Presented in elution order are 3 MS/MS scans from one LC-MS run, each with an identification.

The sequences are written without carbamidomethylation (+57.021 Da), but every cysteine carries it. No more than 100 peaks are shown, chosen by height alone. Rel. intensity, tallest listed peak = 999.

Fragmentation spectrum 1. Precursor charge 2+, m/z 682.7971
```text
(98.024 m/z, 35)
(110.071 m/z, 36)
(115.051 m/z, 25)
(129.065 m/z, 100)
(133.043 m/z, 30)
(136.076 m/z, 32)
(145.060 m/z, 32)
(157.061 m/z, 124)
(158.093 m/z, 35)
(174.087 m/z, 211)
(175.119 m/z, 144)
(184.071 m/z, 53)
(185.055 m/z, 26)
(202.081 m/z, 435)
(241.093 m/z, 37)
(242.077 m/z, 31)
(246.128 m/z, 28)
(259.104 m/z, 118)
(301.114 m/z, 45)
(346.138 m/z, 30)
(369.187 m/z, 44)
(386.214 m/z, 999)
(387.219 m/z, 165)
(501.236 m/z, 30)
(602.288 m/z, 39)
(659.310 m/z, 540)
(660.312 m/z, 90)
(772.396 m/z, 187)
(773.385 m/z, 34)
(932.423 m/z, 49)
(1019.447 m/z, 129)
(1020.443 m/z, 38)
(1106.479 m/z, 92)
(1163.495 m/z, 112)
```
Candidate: NSGSSCIGTDPNR - 99%
Monoisotopic mass: 1363.5786 Da
Error: +0.7 ppm
Peak labels: 133.043 C(cam) immonium | 145.060 internal SG | 158.093 y1-NH3+ | 174.087 a2+ | 175.119 y1+ | 184.071 b2-H2O+ | 185.055 b2-NH3+ | 202.081 b2+ | 241.093 b3-H2O+ | 242.077 b3-NH3+ | 259.104 b3+ | 346.138 b4+ | 369.187 y3-NH3+ | 386.214 y3+ | 387.219 y3+ isotope | 501.236 y4+ | 602.288 y5+ | 659.310 y6+ | 660.312 y6+ isotope | 772.396 y7+ | 932.423 y8+ | 1019.447 y9+ | 1020.443 y9+ isotope | 1106.479 y10+ | 1163.495 y11+

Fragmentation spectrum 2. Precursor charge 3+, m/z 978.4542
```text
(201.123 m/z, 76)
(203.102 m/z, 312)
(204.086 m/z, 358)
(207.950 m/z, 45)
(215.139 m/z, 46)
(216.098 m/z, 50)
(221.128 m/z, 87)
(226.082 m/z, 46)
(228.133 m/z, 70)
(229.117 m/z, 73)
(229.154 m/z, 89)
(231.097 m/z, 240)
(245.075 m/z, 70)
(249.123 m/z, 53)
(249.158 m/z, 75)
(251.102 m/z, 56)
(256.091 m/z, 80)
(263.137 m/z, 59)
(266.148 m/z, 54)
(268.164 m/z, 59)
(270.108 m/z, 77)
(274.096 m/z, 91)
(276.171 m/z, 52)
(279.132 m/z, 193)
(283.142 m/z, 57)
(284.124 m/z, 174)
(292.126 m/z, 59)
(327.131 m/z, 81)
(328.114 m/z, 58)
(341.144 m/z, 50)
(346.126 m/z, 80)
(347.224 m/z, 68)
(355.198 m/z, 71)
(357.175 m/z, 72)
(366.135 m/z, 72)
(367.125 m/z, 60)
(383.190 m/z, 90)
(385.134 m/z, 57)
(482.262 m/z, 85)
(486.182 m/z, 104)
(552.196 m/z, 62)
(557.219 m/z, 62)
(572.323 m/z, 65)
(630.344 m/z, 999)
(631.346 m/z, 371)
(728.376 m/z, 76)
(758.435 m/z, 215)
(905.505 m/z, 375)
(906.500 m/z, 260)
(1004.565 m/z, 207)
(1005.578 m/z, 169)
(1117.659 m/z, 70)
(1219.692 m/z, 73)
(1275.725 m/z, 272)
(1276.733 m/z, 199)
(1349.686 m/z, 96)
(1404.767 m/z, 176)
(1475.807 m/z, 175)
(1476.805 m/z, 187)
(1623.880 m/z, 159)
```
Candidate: TEDGTANAGSDYEFAEGTLVFKPGETVK - 90%
Monoisotopic mass: 2932.3614 Da
Error: -7.0 ppm
Peak labels: 201.123 internal TV | 203.102 a2+ | 215.139 internal TL | 216.098 internal AGS | 229.154 y2-NH3+ | 231.097 b2+ | 245.075 internal ED | 276.171 internal FK | 284.124 internal PGE | 328.114 b3-H2O+ | 346.126 b3+ | 347.224 y3+ | 385.134 b4-H2O+ | 486.182 b5-H2O+ | 557.219 b6-H2O+ | 630.344 y6+ | 631.346 y6+ isotope | 758.435 y7+ | 905.505 y8+ | 906.500 y8+ isotope | 1004.565 y9+ | 1117.659 y10+ | 1275.725 y12+ | 1276.733 y12+ isotope | 1404.767 y13+ | 1475.807 y14+ | 1476.805 y14+ isotope

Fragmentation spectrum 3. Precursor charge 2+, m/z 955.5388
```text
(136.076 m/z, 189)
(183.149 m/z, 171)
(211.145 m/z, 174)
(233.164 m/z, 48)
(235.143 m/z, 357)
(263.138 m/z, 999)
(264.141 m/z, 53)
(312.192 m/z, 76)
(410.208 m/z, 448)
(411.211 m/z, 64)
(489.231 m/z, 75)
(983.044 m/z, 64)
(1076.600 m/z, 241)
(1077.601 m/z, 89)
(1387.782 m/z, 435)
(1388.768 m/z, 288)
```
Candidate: VYFLPITPEYVTQVIK - 90%
Monoisotopic mass: 1909.0601 Da
Error: +1.5 ppm
Peak labels: 136.076 Y immonium | 183.149 internal LP-CO | 211.145 internal LP | 235.143 a2+ | 263.138 b2+ | 264.141 b2+ isotope | 312.192 internal PIT | 410.208 b3+ | 411.211 b3+ isotope | 489.231 internal PEYV | 1076.600 y9+ | 1077.601 y9+ isotope | 1387.782 y12+

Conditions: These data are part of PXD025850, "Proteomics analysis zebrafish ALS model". Taxonomy: Danio rerio. Proteomics of 6 day old zebrafish larvae comparing a stable C9orf72 knockdown line (C9-miR, synthetic miRNA) with wild-type siblings. The study asks how reduced C9orf72 function alters the larval proteome in an ALS/FTD model. Larvae lysed, TCA/acetone precipitation, urea, DTT reduction, iodoacetamide alkylation, trypsin digestion, C18 ZipTip cleanup; Easy-nLC II nanoLC on C18 column coupled to Q Exactive, data-dependent top17, 140 min gradient. Digested with trypsin. For these measurements the instrument was Q Exactive.